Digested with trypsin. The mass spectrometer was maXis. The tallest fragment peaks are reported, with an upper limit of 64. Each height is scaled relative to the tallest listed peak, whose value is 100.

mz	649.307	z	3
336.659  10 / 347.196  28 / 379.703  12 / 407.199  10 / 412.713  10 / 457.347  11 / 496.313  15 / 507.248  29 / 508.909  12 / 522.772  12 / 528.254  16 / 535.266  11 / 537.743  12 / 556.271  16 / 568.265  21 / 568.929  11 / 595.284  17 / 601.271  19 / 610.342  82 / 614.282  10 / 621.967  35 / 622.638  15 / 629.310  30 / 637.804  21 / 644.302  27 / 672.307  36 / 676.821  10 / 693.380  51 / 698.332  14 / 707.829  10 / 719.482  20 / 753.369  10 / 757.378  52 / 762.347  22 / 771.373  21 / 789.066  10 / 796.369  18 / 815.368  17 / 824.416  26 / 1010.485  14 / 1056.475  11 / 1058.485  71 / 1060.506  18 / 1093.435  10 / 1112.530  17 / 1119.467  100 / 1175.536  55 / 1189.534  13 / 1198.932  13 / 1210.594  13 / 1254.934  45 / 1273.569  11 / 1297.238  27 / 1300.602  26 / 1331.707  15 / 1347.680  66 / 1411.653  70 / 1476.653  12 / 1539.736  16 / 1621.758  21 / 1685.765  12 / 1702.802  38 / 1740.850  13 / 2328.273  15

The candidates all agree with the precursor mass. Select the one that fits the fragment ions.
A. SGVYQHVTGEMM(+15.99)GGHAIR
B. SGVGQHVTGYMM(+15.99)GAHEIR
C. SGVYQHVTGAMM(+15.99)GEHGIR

Answer: A

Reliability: firm, 99%
Interpreted peaks:
b6^2 336.66
b4 407.20
internal VYQH 528.25
y10^2 537.74
y15^3 568.27
y6 610.34
y12^2 637.80
b6 672.31
y7-64 693.38
b7-18 753.37
y7 757.38
b7 771.37
y8-64 824.42
y10-64 1010.49
y10-18 1056.48
b10 1058.49
y11 1175.54
b11 1189.53
y12-64 1210.59
y13 1411.65
y14 1539.74
y15-17 1685.77
y15 1702.80